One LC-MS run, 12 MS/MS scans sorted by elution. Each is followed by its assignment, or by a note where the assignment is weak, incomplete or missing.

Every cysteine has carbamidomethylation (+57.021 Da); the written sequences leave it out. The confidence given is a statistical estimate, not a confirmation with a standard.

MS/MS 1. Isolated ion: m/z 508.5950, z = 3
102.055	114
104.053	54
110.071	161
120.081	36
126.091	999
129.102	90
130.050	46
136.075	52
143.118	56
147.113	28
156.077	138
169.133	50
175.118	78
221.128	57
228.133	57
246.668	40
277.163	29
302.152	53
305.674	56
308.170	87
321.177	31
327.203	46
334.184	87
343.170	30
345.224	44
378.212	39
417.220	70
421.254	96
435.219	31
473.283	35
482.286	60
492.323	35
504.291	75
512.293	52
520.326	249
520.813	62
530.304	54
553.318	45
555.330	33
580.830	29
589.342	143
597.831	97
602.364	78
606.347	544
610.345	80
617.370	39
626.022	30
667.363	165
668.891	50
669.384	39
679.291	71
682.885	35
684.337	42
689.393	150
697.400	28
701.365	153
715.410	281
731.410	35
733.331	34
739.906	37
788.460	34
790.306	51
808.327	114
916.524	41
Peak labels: 147.113 y1+, 321.177 y3+, 435.219 y4+, 679.291 y6+, 808.327 y7+, 308.170 b2+, 421.254 b3+, 520.326 b4+, 617.370 b5+, 129.102 y1-H2O+, 790.306 y7-H2O+, 143.118 a1+, 102.055 Imm-E, 110.071 Imm-H, 126.091 Imm-K(ac)-NH3
Call: K[+42.0106]HLVPVEDENSSK 99%
Molecular formula: C65H106N18O24
Monoisotopic mass: 1522.7627 Da
Error: +0.3 ppm
Bond coverage: 9 of 12
Source protein: Dihydrolipoyl dehydrogenase (pdhL, Q9S2Q6)
Taxon: Streptomyces coelicolor

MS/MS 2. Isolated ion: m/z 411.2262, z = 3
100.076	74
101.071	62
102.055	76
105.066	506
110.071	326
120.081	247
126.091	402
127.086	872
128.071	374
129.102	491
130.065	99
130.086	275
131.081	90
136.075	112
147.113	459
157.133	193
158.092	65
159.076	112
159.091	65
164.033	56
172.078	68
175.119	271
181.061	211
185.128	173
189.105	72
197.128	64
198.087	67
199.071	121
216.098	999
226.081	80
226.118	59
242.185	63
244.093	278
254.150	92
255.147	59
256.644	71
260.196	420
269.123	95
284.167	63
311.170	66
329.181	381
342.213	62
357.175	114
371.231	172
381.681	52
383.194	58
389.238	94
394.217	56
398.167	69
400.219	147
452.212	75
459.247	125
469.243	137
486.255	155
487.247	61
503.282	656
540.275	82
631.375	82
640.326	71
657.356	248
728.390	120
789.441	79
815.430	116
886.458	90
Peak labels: 147.113 y1+, 260.196 y2+, 389.238 y3+, 503.282 y4+, 216.098 b2+, 329.181 b3+, 400.219 b4+, 487.247 b5+, 728.390 b7+, 129.102 y1-H2O+, 130.086 y1-NH3+, 242.185 y2-H2O+, 371.231 y3-H2O+, 486.255 y4-NH3+, 198.087 b2-H2O+, 199.071 b2-NH3+, 311.170 b3-H2O+, 383.194 b4-NH3+, 469.243 b5-H2O+, 540.275 b6-H2O+, 357.175 internal NEL, 101.071 Imm-Q, 102.055 Imm-E, 126.091 Imm-K(ac)-NH3
Call: SQLASAK[+42.0106]NELK at M+1 90%
Molecular formula: C52H91N15O19
Monoisotopic mass: 1229.6616 Da
Bond coverage: 8 of 10
Source protein: Co-chaperone DjlA N-terminal domain-containing protein (SCO7481, Q93JB5)
Taxon: Streptomyces coelicolor

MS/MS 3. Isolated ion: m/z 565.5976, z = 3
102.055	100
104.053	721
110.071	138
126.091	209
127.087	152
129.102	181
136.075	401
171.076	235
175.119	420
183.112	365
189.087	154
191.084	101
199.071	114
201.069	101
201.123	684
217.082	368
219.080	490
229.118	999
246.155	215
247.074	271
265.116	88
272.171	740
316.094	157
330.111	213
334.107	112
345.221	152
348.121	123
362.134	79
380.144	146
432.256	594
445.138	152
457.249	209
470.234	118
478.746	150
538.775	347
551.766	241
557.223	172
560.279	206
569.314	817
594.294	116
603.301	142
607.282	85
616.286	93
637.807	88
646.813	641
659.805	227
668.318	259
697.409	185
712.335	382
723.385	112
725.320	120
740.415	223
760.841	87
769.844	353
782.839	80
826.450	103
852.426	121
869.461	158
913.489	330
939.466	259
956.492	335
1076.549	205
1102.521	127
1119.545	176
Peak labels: none made
Call: unidentified

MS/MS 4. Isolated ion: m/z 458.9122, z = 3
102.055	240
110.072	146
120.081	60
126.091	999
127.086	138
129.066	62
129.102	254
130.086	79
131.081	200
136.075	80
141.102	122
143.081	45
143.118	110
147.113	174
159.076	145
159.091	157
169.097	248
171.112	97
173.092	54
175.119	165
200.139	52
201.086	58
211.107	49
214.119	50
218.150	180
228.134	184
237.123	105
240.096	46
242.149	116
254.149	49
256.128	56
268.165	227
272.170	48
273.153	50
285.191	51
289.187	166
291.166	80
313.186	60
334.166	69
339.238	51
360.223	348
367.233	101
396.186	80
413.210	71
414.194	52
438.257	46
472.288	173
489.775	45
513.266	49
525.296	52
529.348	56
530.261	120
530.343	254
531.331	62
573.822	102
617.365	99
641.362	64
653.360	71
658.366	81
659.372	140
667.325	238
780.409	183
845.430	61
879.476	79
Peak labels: 147.113 y1+, 218.150 y2+, 289.187 y3+, 360.223 y4+, 659.372 y7+, 845.430 y9+, 159.076 b2+, 129.102 y1-H2O+, 130.086 y1-NH3+, 200.139 y2-H2O+, 641.362 y7-H2O+, 414.194 b8-NH3++, 131.081 a2+, 214.119 internal AAA, 242.149 internal AVA, 313.186 internal AVAA, 102.055 Imm-E, 126.091 Imm-K(ac)-NH3, 143.118 Imm-K(ac)
Call: SATK[+42.0106]VDAEAVAAAK at M+1 90%
Molecular formula: C58H100N16O22
Monoisotopic mass: 1372.7198 Da
Bond coverage: 7 of 13
Source protein: D-3-phosphoglycerate dehydrogenase (serA, Q9Z564)
Taxon: Streptomyces coelicolor

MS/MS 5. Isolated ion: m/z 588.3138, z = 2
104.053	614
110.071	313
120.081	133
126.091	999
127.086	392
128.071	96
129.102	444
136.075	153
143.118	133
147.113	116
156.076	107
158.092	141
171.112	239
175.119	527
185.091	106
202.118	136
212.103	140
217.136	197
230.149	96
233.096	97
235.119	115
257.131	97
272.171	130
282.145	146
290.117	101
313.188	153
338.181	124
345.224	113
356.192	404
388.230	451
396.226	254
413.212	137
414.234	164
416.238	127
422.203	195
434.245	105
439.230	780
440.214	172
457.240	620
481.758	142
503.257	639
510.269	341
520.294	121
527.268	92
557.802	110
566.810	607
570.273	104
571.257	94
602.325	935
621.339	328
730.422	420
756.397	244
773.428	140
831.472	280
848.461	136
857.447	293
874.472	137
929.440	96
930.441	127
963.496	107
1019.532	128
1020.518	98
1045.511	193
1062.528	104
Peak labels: none made
Call: unknown

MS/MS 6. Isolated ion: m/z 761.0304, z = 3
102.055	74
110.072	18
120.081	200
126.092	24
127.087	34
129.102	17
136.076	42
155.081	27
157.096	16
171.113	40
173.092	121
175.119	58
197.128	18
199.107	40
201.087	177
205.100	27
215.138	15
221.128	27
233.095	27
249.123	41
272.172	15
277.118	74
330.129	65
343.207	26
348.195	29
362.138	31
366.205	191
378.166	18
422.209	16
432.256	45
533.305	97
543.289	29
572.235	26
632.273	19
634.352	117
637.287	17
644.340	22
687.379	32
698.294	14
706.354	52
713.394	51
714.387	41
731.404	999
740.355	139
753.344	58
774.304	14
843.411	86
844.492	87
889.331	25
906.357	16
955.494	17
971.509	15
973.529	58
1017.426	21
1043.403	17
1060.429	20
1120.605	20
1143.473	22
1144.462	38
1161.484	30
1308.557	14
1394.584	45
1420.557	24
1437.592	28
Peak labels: 175.119 y1+, 432.256 y4+, 533.305 y5+, 634.352 y6+, 731.404 y7+, 366.205 y7++, 844.492 y8+, 973.529 y9+, 1120.605 y10+, 201.087 b2+, 330.129 b3+, 774.304 b7+, 889.331 b8+, 1060.429 b9+, 1161.484 b10+, 1308.557 b11+, 1437.592 b12+, 713.394 y7-H2O+, 1043.403 b9-NH3+, 1143.473 b10-H2O+, 1144.462 b10-NH3+, 572.235 b10-H2O++, 1420.557 b12-NH3+, 173.092 a2+, 171.113 internal PT-CO, 199.107 internal PT, 221.128 internal TF-CO, 249.123 internal TF, 277.118 internal FE, 378.166 internal TFE, 102.055 Imm-E, 110.072 Imm-H, 120.081 Imm-F, 136.076 Imm-Y
Call: AEEYGSHDK[+43.0058]TFEIPTTGTVR 90%
Molecular formula: C98H149N27O36
Monoisotopic mass: 2280.0659 Da
Error: +1.5 ppm
Bond coverage: 13 of 19
Source protein: Isocitrate dehydrogenase [NADP] (idh, Q9KZF3)
Taxon: Streptomyces coelicolor

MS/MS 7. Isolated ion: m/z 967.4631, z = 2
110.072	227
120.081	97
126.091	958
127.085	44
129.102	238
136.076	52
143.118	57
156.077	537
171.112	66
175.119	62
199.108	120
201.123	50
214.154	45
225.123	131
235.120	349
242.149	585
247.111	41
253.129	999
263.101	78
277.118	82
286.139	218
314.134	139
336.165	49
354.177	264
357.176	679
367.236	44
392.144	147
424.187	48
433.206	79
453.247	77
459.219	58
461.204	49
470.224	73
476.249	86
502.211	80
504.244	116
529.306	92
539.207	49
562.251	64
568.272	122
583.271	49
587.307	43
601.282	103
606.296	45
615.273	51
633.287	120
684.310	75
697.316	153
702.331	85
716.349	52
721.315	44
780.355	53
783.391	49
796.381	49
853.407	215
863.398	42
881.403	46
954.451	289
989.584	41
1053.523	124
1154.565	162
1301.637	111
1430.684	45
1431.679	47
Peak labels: 156.077 y1+, 253.129 y2+, 354.177 y3+, 453.247 y4+, 568.272 y5+, 697.316 y6+, 796.381 y7+, 853.407 y8+, 954.451 y9+, 1053.523 y10+, 1154.565 y11+, 1301.637 y12+, 1430.684 y13+, 242.149 b2+, 357.176 b3+, 504.244 b4+, 633.287 b5+, 780.355 b6+, 881.403 b7+, 235.120 y2-H2O+, 336.165 y3-H2O+, 225.123 b2-NH3+, 615.273 b5-H2O+, 863.398 b7-H2O+, 214.154 a2+, 476.249 a4+, 171.112 internal TP-CO, 199.108 internal TP, 201.123 internal TV, 263.101 internal DF, 277.118 internal FE, 286.139 internal K[+42.0106]D, 392.144 internal DFE, 424.187 internal FEF, 433.206 internal K[+42.0106]DF, 562.251 internal K[+42.0106]DFE, 110.072 Imm-H, 120.081 Imm-F, 126.091 Imm-K(ac)-NH3, 143.118 Imm-K(ac), 1431.679 y13+ isotope
Call: AK[+42.0106]DFEFTVTGVEDVTPH 99%
Molecular formula: C87H128N20O30
Monoisotopic mass: 1932.9105 Da
Error: +0.6 ppm
Bond coverage: 15 of 16
Source protein: FAD-binding FR-type domain-containing protein (SCO4048, Q9AK69)
Taxon: Streptomyces coelicolor

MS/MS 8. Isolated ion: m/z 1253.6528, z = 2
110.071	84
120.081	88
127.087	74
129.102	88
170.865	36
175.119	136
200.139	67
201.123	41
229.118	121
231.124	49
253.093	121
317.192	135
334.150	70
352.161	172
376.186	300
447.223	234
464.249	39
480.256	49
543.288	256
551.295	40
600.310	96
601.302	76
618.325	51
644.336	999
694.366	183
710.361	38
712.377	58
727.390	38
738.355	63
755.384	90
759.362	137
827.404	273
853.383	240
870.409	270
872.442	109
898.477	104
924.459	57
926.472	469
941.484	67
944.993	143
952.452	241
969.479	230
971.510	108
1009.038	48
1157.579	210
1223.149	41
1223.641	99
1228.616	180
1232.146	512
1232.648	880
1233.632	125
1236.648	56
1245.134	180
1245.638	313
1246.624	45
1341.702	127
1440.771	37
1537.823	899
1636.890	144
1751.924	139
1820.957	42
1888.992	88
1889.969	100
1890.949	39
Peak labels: 175.119 y1+, 317.192 y3+, 543.288 y5+, 644.336 y6+, 759.362 y7+, 872.442 y8+, 971.510 y9+, 1157.579 y11+, 1228.616 y12+, 1341.702 y13+, 1440.771 y14+, 1537.823 y15+, 1636.890 y16+, 1751.924 y17+, 944.993 y18++, 229.118 b2+, 376.186 b3+, 447.223 b4+, 618.325 b5+, 755.384 b6+, 870.409 b7+, 969.479 b8+, 712.377 y14-NH3++, 600.310 b5-H2O+, 601.302 b5-NH3+, 738.355 b6-NH3+, 853.383 b7-NH3+, 952.452 b8-NH3+, 201.123 a2+, 727.390 a6+, 941.484 a8+, 1245.134 p-NH3++, 253.093 internal HD, 352.161 internal HDV, 110.071 Imm-H, 120.081 Imm-F, 1245.638 p-NH3++ isotope
Call: DLFAK[+43.0058]HDVPVLAGEVIDTPEAAR 90%
Molecular formula: C111H176N30O36
Monoisotopic mass: 2505.2864 Da
Error: +1.9 ppm
Bond coverage: 18 of 22
Source protein: Succinate--CoA ligase [ADP-forming] subunit beta 1 (sucC1, Q9KY56)
Taxon: Streptomyces coelicolor

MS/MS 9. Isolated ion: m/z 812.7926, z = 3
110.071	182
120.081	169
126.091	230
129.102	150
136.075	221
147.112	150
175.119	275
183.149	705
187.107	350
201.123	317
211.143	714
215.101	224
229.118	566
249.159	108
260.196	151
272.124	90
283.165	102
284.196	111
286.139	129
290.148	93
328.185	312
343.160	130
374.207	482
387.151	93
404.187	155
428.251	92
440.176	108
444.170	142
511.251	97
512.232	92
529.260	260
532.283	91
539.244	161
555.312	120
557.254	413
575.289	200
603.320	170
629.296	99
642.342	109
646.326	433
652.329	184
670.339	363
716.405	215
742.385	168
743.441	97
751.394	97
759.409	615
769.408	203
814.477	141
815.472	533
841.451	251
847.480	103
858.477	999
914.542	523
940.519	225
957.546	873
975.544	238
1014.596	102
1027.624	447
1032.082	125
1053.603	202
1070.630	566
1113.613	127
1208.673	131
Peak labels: 147.112 y1+, 260.196 y2+, 743.441 y9+, 814.477 y10+, 1014.596 y12+, 1208.673 y14+, 975.544 y21++, 1032.082 y22++, 1113.613 y23++, 211.143 b2+, 374.207 b3+, 914.542 b8+, 129.102 y1-H2O+, 183.149 a2+, 428.251 internal GSLK[+42.0106], 110.071 Imm-H, 126.091 Imm-K(ac)-NH3, 136.075 Imm-Y
Call: PLYLGSLK[+42.0106]SNIGHTVAAAGAGGVIK 90%
Molecular formula: C110H182N30O32
Monoisotopic mass: 2435.3536 Da
Error: +1.0 ppm
Bond coverage: 10 of 24

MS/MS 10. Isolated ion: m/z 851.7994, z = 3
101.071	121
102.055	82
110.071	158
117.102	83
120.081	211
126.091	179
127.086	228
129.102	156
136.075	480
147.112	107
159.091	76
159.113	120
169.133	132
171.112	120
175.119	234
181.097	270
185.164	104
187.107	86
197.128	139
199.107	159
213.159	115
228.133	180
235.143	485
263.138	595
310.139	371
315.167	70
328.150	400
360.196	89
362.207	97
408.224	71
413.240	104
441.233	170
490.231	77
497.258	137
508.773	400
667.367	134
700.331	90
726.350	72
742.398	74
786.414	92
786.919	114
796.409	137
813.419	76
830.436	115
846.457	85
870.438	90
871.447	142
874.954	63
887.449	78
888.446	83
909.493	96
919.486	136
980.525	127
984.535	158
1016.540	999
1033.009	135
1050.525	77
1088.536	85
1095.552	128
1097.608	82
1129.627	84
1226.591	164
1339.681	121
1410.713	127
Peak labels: 147.112 y1+, 159.113 y3++, 919.486 y8+, 1016.540 y9+, 508.773 y9++, 1129.627 y10+, 213.159 b2+, 871.447 b8+, 984.535 b9+, 129.102 y1-H2O+, 185.164 a2+, 310.139 internal PTE-H2O, 328.150 internal PTE, 408.224 internal PPNV, 441.233 internal LPTE, 700.331 internal PPNVYE, 102.055 Imm-E, 136.075 Imm-Y
Call: VLAK[+43.0058]TADELLPTEIPPNVYEGLK 35%

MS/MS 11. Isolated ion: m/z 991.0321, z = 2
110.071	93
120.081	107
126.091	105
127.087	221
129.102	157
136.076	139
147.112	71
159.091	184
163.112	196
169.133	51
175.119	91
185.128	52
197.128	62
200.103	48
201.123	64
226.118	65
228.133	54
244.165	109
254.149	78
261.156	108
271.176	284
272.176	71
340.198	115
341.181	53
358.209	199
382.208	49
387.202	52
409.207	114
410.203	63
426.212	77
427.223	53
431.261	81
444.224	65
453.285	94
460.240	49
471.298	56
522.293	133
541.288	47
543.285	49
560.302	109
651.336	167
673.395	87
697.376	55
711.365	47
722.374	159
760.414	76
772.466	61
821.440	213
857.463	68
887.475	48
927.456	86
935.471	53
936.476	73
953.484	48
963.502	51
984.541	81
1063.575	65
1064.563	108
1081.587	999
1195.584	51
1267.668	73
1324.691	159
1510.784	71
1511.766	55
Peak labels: 147.112 y1+, 261.156 y2+, 431.261 y4+, 560.302 y5+, 673.395 y6+, 772.466 y7+, 887.475 y8+, 984.541 y9+, 1081.587 y10+, 541.288 y10++, 1267.668 y11+, 1324.691 y12+, 1510.784 y13+, 271.176 b2+, 358.209 b3+, 471.298 b4+, 129.102 y1-H2O+, 543.285 y5-NH3+, 1063.575 y10-H2O+, 1064.563 y10-NH3+, 254.149 b2-NH3+, 340.198 b3-H2O+, 341.181 b3-NH3+, 453.285 b4-H2O+, 697.376 b6-NH3+, 201.123 internal SL, 387.202 internal SLW, 409.207 internal PPDV, 444.224 internal SLWG, 522.293 internal PPDVI, 651.336 internal PPDVIE, 159.091 Imm-W
Call: VK[+43.0058]SLWGWPPDVIEAVNK 85%
Molecular formula: C93H141N23O25
Monoisotopic mass: 1980.0469 Da
Error: +1.4 ppm
Bond coverage: 14 of 16
Source protein: DUF262 domain-containing protein (SCO5329, Q9XAG9)
Taxon: Streptomyces coelicolor

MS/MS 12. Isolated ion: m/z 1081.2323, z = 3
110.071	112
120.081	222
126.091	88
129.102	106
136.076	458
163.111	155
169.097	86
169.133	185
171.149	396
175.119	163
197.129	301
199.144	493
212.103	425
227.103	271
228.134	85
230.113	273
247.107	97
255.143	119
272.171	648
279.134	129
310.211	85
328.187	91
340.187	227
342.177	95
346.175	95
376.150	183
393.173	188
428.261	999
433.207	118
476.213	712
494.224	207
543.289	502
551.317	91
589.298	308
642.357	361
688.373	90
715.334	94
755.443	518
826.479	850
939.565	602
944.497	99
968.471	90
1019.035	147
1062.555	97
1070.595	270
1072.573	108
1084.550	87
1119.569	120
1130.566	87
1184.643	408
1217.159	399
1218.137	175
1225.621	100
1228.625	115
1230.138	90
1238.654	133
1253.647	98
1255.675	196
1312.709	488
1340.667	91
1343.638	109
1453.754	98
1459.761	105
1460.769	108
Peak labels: 175.119 y1+, 272.171 y2+, 428.261 y4+, 543.289 y5+, 642.357 y6+, 755.443 y7+, 826.479 y8+, 939.565 y9+, 1070.595 y10+, 1184.643 y11+, 1255.675 y12+, 1312.709 y13+, 1459.761 y14+, 199.144 b2+, 255.143 y2-NH3+, 1238.654 y12-NH3+, 171.149 a2+, 169.133 internal VP-CO, 197.129 internal VP, 228.134 internal LN, 328.187 internal LVD, 342.177 internal LNN, 110.071 Imm-H, 120.081 Imm-F, 126.091 Imm-K(ac)-NH3, 136.076 Imm-Y, 1460.769 y14+ isotope
Call: VVLNNLYK[+42.0106]HTDLQSNFGANMLALVDGVPR at M+1 70%; VVLN[+0.9840]NLYK[+42.0106]HTDLQSNFGANMLALVDGVPR 15%; VVLNN[+0.9840]LYK[+42.0106]HTDLQSNFGANMLALVDGVPR 10%
Source protein: DNA gyrase subunit A (gyrA, P35885)
Taxon: Streptomyces coelicolor

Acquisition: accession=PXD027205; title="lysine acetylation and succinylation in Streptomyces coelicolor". The origin of the sample is Streptomyces coelicolor. The study maps lysine acetylation and succinylation in Streptomyces coelicolor and tests how deleting the sirtuin-type deacylases CobB1 and CobB2 changes them. Wild type was profiled for the acetylome, and wild type, ∆SccobB1 and ∆SccobB2 were quantified in three biological replicates after antibody enrichment of acetylated or succinylated peptides. Sample details: strain: M145; material: mycelium cells; medium: TSB with 50 mM glucose; time: log phase, 2 days. The sample was digested using trypsin. Instrument: Q Exactive HF-X; fragmentation: HCD.